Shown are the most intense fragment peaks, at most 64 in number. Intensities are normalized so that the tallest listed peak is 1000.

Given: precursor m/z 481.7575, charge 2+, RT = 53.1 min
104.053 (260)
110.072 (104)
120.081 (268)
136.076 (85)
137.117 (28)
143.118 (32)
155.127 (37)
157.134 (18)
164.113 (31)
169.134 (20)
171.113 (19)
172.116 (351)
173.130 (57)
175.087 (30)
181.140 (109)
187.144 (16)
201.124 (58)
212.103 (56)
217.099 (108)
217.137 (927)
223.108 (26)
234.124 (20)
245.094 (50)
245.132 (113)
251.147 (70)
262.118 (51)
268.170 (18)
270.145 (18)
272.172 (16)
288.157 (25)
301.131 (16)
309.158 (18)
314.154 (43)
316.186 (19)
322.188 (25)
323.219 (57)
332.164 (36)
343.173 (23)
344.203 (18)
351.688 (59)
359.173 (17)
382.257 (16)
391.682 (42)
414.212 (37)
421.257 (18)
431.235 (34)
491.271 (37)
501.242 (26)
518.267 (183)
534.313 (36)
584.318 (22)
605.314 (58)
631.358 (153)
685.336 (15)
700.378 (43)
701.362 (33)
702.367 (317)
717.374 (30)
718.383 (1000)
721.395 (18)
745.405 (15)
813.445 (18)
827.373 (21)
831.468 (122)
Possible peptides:
1. MISLSYSR[+6.0201] [confident]
PTMs: a heavy SILAC label on R8
Formula: C35[13C]6H69N11O13S
Theoretical neutral mass: 961.4998 Da
Mass error: +0.6 ppm
Share of listed intensity explained: 62%
Bonds covered: 7 of 7
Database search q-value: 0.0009
From protein: 26S proteasome non-ATPase regulatory subunit 3 (PSMD3, O43242)
Position in protein: 409-416
Interpreted peaks: 104.053 (imm(M)), 136.076 (imm(Y)), 164.113 (y1-NH3), 173.130 (int(IS-CO)), 181.140 (y1), 201.124 (int(IS)), 217.137 (a2), 245.132 (b2), 251.147 (y2-NH3), 268.170 (y2), 270.145 (int(SLS-H2O)), 288.157 (int(SLS)), 314.154 (b3-H2O), 332.164 (b3), 414.212 (y3-NH3), 431.235 (y3), 501.242 (y4-NH3), 518.267 (y4), 631.358 (y5), 700.378 (y6-H2O), 701.362 (y6-NH3), 718.383 (y6), 831.468 (y7)

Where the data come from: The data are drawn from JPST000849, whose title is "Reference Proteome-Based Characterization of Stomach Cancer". The sample derives from Homo sapiens. Sample conditions: strain: SNU-1; material: cells; health: stomach cancer; fraction: fraction 7. Enzyme used for proteolysis: trypsin. MS instrument: Q Exactive | fragmentation: HCD.